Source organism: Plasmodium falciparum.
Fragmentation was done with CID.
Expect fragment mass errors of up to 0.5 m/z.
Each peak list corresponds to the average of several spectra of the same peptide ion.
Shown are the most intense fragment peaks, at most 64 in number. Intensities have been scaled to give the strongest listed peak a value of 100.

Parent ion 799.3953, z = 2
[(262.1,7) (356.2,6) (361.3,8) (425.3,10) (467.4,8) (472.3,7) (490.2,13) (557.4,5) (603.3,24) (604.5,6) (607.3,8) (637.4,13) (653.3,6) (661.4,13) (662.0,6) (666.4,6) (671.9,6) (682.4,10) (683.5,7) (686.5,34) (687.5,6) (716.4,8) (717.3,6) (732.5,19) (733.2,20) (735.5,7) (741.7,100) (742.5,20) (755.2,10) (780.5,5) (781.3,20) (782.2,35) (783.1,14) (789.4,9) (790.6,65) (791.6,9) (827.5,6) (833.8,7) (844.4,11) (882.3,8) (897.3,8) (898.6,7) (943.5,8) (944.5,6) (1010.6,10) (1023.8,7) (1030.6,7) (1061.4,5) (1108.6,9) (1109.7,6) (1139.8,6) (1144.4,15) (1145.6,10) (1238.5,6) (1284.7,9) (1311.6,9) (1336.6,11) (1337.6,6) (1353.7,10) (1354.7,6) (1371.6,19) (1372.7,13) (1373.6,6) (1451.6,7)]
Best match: KSAS(+79.97)NSVQIIEVDK 0.90
PTMs: phosphorylation on S4
Chemical formula: C64H113N18O27P
Calculated monoisotopic mass: 1596.7760 Da
Matched intensity: 48%
Backbone bonds with an ion: 11 of 13
Residues whose order the peaks leave open: S2-A3, D13-K14
Identified fragments:
[(262.1,7)[y2] (356.2,6)[b4-98] (361.3,8)[y3] (425.3,10)[?] (467.4,8)[?] (472.3,7)[?] (490.2,13)[y4] (557.4,5)[b6-98] (603.3,24)[y5] (604.5,6)[?] (607.3,8)[y11-98^2+] (637.4,13)[?] (653.3,6)[?] (661.4,13)[?] (662.0,6)[?] (666.4,6)[?] (671.9,6)[?] (682.4,10)[?] (683.5,7)[?] (686.5,34)[y13-98^2+] (687.5,6)[?] (716.4,8)[y6] (717.3,6)[?] (732.5,19)[?] (733.2,20)[?] (735.5,7)[y13^2+] (741.7,100)[?] (742.5,20)[?] (755.2,10)[?] (780.5,5)[?] (781.3,20)[?] (782.2,35)[?] (783.1,14)[?] (789.4,9)[?] (790.6,65)[parent-18^2+] (791.6,9)[?] (827.5,6)[y7-17] (833.8,7)[?] (844.4,11)[y7] (882.3,8)[b8] (897.3,8)[b9-98] (898.6,7)[?] (943.5,8)[y8] (944.5,6)[y8 iso1] (1010.6,10)[b10-98] (1023.8,7)[?] (1030.6,7)[y9] (1061.4,5)[?] (1108.6,9)[b10] (1109.7,6)[b10 iso1] (1139.8,6)[?] (1144.4,15)[y10] (1145.6,10)[y10 iso1] (1238.5,6)[b12-98] (1284.7,9)[y12-98] (1311.6,9)[y11] (1336.6,11)[b12] (1337.6,6)[b12 iso1] (1353.7,10)[b13-98] (1354.7,6)[b13-98 iso1] (1371.6,19)[y13-98] (1372.7,13)[y13-98 iso1] (1373.6,6)[?] (1451.6,7)[?]]